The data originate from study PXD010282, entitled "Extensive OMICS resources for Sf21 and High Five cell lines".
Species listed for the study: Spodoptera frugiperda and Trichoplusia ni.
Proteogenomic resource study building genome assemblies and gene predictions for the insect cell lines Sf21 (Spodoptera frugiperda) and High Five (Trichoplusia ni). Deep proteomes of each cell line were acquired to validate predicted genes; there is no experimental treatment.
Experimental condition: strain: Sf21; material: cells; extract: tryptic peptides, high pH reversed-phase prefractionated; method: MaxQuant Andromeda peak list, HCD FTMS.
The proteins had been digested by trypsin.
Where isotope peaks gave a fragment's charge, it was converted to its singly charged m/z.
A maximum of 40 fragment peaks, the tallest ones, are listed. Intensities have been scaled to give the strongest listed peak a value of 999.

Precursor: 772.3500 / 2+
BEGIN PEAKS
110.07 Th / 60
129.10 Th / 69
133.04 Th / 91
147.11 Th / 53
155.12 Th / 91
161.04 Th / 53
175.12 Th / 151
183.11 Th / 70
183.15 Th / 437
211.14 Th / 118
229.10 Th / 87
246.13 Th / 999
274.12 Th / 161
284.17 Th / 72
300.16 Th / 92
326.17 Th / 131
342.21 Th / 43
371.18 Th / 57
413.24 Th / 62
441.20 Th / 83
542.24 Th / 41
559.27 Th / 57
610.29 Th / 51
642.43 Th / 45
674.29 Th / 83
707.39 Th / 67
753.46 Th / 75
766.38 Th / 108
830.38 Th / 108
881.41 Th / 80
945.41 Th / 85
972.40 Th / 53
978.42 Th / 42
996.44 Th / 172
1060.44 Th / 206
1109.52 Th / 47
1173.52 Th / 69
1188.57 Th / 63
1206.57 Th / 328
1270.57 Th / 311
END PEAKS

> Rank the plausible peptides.
C[+57.0215]LPIDDGVDQM[+15.9949]HK, 0.99

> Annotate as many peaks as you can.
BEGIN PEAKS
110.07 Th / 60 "imm. H"
129.10 Th / 69 "y1-H2O"
133.04 Th / 91 "a1"
147.11 Th / 53 "y1"
155.12 Th / 91 "?"
161.04 Th / 53 "?"
175.12 Th / 151 "?"
183.11 Th / 70 "?"
183.15 Th / 437 "int LP-CO"
211.14 Th / 118 "int LP"
229.10 Th / 87 "?"
246.13 Th / 999 "a2"
274.12 Th / 161 "b2"
284.17 Th / 72 "y2"
300.16 Th / 92 "?"
326.17 Th / 131 "int PID"
342.21 Th / 43 "?"
371.18 Th / 57 "b3"
413.24 Th / 62 "?"
441.20 Th / 83 "int PIDD"
542.24 Th / 41 "y4-NH3"
559.27 Th / 57 "y4"
610.29 Th / 51 "y5-CH4SO"
642.43 Th / 45 "?"
674.29 Th / 83 "y5"
707.39 Th / 67 "?"
753.46 Th / 75 "?"
766.38 Th / 108 "y7-CH4SO"
830.38 Th / 108 "y7"
881.41 Th / 80 "y8-CH4SO"
945.41 Th / 85 "y8"
972.40 Th / 53 "?"
978.42 Th / 42 "?"
996.44 Th / 172 "y9-CH4SO"
1060.44 Th / 206 "y9"
1109.52 Th / 47 "y10-CH4SO"
1173.52 Th / 69 "y10"
1188.57 Th / 63 "?"
1206.57 Th / 328 "y11-CH4SO"
1270.57 Th / 311 "y11"
END PEAKS